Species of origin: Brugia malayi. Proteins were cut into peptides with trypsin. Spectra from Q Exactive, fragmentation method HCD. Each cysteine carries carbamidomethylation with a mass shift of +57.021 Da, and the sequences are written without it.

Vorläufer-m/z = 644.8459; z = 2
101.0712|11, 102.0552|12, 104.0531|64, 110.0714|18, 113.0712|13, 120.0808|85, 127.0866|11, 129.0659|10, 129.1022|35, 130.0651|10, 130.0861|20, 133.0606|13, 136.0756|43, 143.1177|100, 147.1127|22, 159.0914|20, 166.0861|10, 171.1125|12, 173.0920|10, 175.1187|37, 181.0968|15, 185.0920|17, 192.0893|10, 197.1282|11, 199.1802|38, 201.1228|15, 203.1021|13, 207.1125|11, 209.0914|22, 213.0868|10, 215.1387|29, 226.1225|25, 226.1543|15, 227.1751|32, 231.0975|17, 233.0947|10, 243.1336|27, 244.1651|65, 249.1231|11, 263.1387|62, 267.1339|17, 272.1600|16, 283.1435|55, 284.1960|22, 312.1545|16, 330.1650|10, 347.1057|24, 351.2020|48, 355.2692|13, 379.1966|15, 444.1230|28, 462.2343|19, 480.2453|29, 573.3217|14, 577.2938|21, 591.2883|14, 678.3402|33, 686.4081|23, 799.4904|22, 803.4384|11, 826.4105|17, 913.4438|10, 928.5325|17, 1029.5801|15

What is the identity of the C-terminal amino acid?
Residue: lysine (K).

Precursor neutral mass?
Applying (m/z − 1.00728) × 2 yields 1287.677 Da.

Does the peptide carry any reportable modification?
Nope.

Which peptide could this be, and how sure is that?
AGMTEILESLPK
Posterior probability: 0.99

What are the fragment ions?
147.1127 y1
244.1651 y2
573.3217 y5
686.4081 y6
799.4904 y7
928.5325 y8
1029.5801 y9
129.0659 b2
129.1022 y1-H2O
130.0861 y1-NH3
226.1543 y2-H2O
101.0712 a2
102.0552 imm(E)
104.0531 imm(M)

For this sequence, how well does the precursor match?
A theoretical m/z of 644.8445 puts the error at +2.2 ppm.

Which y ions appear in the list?
y1, y2, y5, y6, y7, y8 and y9.

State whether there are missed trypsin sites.
It has none.